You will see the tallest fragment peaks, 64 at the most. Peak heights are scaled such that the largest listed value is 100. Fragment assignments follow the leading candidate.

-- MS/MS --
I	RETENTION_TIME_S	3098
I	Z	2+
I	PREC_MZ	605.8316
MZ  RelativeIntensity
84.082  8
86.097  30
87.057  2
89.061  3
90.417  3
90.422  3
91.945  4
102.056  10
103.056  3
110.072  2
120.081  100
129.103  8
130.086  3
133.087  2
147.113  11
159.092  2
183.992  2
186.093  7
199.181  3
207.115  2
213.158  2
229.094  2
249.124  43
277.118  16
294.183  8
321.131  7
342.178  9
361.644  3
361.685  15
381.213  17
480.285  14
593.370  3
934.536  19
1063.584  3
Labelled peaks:
147.113  y1
294.183  y2
381.213  y3
480.285  y4
593.370  y5
934.536  y9
1063.584  y10
277.118  b2
129.103  y1-H2O
130.086  y1-NH3
249.124  a2
213.158  internal IV
229.094  internal GGN
342.178  internal GGNL
84.082  immonium K-NH3
86.097  immonium L/I
87.057  immonium N
102.056  immonium E
120.081  immonium F
ID: FEGGNLIVSFK
Match confidence: 99%
Elemental formula: C57H87N13O16
Monoisotopic mass: 1209.6394 Da
Backbone bonds with an ion: 7 of 10
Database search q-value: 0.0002
Neutral mass: 1209.649 Da
Order not fixed by the main ion series: G3-L6

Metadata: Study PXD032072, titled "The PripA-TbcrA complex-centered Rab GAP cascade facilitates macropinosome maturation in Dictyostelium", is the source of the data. organism=Dictyostelium discoideum. The proteins had been digested by trypsin. Which instrument and fragmentation? Q Exactive and HCD.